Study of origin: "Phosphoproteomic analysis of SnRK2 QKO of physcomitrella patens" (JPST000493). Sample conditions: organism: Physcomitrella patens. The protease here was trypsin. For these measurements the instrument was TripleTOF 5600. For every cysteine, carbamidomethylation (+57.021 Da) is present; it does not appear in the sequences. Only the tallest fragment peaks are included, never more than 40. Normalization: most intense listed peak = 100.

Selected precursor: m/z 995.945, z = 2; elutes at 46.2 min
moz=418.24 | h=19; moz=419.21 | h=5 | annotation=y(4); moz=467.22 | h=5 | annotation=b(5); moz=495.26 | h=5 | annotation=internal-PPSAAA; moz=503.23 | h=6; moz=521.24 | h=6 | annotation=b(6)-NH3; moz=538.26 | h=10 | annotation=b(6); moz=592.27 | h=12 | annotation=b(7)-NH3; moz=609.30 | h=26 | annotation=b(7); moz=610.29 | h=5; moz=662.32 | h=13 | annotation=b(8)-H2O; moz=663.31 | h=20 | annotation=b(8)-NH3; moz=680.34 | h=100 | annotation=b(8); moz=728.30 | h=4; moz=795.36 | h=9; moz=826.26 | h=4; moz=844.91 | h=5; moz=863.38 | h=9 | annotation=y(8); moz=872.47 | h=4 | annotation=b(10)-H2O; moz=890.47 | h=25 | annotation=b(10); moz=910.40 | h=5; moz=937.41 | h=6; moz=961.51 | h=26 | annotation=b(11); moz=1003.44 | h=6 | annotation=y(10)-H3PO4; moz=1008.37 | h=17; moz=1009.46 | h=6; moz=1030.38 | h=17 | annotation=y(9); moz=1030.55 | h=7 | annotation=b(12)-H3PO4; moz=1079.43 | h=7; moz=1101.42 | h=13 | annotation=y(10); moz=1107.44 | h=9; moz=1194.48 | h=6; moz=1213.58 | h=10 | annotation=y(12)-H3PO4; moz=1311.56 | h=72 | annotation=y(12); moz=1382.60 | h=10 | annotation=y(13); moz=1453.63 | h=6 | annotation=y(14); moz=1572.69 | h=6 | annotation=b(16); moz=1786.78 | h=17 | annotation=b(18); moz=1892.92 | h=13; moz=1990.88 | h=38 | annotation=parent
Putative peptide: QGPPSAAAPIAS(+79.97)PM(+15.99)AEDVSV, very likely
Modified residues: phosphorylation on S12 and oxidation on M14
Molecular formula: C81H132N21O33PS
Theoretical neutral mass: 1989.8755 Da
Neutral mass: 1989.875 Da